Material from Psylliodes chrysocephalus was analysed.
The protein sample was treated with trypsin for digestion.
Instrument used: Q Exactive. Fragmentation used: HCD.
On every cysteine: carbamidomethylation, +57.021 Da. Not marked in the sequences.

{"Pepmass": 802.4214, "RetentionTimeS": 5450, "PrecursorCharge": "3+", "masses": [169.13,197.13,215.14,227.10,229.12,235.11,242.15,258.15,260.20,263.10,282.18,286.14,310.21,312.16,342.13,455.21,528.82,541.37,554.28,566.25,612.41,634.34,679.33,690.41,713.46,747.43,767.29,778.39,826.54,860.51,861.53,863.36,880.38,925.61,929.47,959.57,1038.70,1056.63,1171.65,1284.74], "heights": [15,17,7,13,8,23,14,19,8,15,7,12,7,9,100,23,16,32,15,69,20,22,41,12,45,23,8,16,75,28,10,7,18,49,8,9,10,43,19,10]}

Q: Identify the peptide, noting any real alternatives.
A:
1. DFFENNILQIDPVLLTESGIK 0.99

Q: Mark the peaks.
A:
- 260.20: y2 +IK
- 634.34: y6
- 747.43: y7 +L
- 860.51: y8 +L
- 959.57: y9 +V
- 1056.63: y10 +P
- 528.82: y10^2
- 1171.65: y11 +D
- 1284.74: y12 +I
- 263.10: b2 +DF
- 767.29: b6
- 880.38: b7 +I
- 258.15: y5-H2O^2
- 863.36: b7-NH3
- 235.11: a2
- 310.21: internal PVL
- 312.16: internal DPV

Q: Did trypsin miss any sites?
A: No missed sites.